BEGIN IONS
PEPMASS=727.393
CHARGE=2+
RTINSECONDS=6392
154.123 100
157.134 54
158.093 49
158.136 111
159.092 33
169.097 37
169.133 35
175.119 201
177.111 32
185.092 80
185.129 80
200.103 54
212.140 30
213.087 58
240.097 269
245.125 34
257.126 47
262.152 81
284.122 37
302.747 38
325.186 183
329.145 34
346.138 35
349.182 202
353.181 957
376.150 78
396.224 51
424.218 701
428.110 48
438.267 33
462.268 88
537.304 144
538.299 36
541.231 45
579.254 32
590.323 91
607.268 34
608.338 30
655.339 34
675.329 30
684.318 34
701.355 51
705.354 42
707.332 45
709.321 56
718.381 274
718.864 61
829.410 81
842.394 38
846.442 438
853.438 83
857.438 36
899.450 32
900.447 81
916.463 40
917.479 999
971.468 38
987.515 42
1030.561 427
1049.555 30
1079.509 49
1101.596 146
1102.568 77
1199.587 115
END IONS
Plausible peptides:
  [Gln->pyro-Glu]-QQLALAQQQLSSR (firm, 99%)
Theoretical neutral mass: 1452.7685 Da; Explained intensity: 76%; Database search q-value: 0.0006; From protein: Uncharacterized protein (CHLRE_02g104150v5, A0A2K3E2H9); Protein's organism: Chlamydomonas reinhardtii; Precursor neutral mass: 1452.771 Da
Fragment annotation: 157.134 -> internal LA-CO; 158.093 -> y1-NH3; 175.119 -> y1; 185.129 -> internal LA; 200.103 -> internal AQ; 240.097 -> b2; 245.125 -> y2-NH3; 257.126 -> internal QQ; 262.152 -> y2; 325.186 -> a3; 349.182 -> y3; 353.181 -> b3; 396.224 -> a4; 424.218 -> b4; 462.268 -> y4; 537.304 -> b5; 590.323 -> y5; 608.338 -> b6; 701.355 -> y6-NH3; 718.381 -> y6; 829.410 -> y7-NH3; 846.442 -> y7; 900.447 -> y8-NH3; 917.479 -> y8; 1030.561 -> y9; 1101.596 -> y10

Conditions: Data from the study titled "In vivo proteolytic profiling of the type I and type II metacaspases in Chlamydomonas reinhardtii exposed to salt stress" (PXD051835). The sample was taken from Chlamydomonas reinhardtii. Recorded for this sample: material: cells; extract: N-terminal peptides enriched by strong cation exchange; mix: wild type (light label) and metacaspase mutant (heavy label). The sample was digested using trypsin. Peptides were fragmented with HCD and the spectra were recorded on Q Exactive HF.